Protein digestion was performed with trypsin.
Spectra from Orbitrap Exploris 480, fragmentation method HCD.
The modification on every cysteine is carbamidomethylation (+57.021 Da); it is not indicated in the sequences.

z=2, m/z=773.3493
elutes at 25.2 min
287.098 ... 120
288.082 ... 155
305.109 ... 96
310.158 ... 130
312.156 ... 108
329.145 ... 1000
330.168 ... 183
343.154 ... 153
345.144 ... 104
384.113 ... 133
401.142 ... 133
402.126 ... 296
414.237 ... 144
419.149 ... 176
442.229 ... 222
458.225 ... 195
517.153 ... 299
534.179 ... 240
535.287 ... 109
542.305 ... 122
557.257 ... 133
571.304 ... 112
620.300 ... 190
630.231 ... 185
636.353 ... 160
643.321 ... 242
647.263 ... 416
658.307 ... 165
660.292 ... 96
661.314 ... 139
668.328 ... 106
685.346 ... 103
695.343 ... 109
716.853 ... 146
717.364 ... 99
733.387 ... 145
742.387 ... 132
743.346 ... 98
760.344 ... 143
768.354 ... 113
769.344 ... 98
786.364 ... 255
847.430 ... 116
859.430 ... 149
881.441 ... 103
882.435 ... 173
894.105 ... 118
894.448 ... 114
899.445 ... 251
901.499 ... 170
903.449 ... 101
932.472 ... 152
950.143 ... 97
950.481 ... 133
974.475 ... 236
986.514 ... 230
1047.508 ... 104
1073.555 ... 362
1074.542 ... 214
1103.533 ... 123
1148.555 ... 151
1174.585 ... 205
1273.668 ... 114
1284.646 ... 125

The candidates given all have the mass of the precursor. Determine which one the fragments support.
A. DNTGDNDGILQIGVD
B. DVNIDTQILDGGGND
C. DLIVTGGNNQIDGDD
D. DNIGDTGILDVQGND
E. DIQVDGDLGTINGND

B, peptide DVNIDTQILDGGGND. In terms of matched b and y ions, the counts are 0 for A, 11 for B, 0 for C, 5 for D and 2 for E.

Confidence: fairly high, 90%
Marked peaks:
287.098: y3-18
288.082: y3-17
305.109: y3
312.156: IDT-18 internal
329.145: b3
330.168: IDT internal
401.142: y5-18
402.126: y5-17
414.237: a4
419.149: y5
442.229: b4
458.225: IDTQ internal
517.153: y6-17
534.179: y6
557.257: b5
630.231: y7-17
647.263: y7
658.307: b6
760.344: y8
768.354: b7-18
786.364: b7
881.441: b8-18
899.445: b8